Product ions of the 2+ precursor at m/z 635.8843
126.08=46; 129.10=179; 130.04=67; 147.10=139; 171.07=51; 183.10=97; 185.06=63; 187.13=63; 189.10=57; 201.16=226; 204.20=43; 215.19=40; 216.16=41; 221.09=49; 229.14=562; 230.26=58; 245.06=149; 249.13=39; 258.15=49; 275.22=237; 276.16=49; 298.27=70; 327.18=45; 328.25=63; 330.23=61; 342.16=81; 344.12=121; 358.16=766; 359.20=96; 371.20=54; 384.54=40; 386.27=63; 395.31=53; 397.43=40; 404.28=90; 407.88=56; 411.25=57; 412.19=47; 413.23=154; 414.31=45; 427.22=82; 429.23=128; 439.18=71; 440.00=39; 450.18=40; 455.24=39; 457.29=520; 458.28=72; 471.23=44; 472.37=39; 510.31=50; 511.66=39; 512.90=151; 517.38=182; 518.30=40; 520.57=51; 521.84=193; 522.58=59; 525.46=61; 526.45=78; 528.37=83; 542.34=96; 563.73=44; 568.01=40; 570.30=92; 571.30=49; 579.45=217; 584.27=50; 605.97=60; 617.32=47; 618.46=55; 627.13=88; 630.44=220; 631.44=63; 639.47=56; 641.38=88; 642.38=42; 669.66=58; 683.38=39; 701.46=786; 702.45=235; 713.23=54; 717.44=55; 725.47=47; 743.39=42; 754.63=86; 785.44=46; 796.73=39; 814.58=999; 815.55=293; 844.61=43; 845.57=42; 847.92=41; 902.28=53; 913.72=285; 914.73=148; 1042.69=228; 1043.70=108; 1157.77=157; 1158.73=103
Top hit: LDEVIAIIEKK
Reliability: confident, 99%
Chemical formula: C58H103N13O18; Precursor error: -0.3 ppm; Matched intensity: 69%; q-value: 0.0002; Protein's organism: Ruminiclostridium cellulolyticum
Fragment annotation: {"129.10": "y1-H2O", "147.10": "y1", "201.16": "a2", "229.14": "b2", "275.22": "y2", "330.23": "a3", "358.16": "b3", "359.20": "b3 iso1", "386.27": "y3-H2O", "404.28": "y3", "429.23": "a4", "439.18": "b4-H2O", "457.29": "b4", "458.28": "b4 iso1", "512.90": "y9-H2O^2", "517.38": "y4", "518.30": "y4 iso1", "521.84": "y9^2", "542.34": "a5", "570.30": "b5", "579.45": "y10^2", "627.13": "parent-H2O^2", "630.44": "y5", "631.44": "y5 iso1", "641.38": "b6", "642.38": "b6 iso1", "683.38": "y6-H2O", "701.46": "y6", "702.45": "y6 iso1", "814.58": "y7", "815.55": "y7 iso1", "913.72": "y8", "914.73": "y8 iso1", "1042.69": "y9", "1043.70": "y9 iso1", "1157.77": "y10", "1158.73": "y10 iso1"}

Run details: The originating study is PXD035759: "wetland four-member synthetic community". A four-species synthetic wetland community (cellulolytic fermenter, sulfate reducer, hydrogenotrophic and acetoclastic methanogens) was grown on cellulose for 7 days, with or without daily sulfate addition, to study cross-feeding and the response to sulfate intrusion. Sample conditions: organism: Ruminiclostridium cellulolyticum + Desulfovibrio vulgaris + Methanospirillum hungatei + Methanosaeta concilii; strain: H10 + Hildenborough + JF-1 + GP6; material: cells (quad-culture cell pellet); medium: modified VM medium with 10 g/L cellulose. The proteins were cleaved with trypsin. Mass spectrometer: LTQ Orbitrap Elite. Fragmentation method: HCD. Fragment m/z values are accurate only to about 0.5.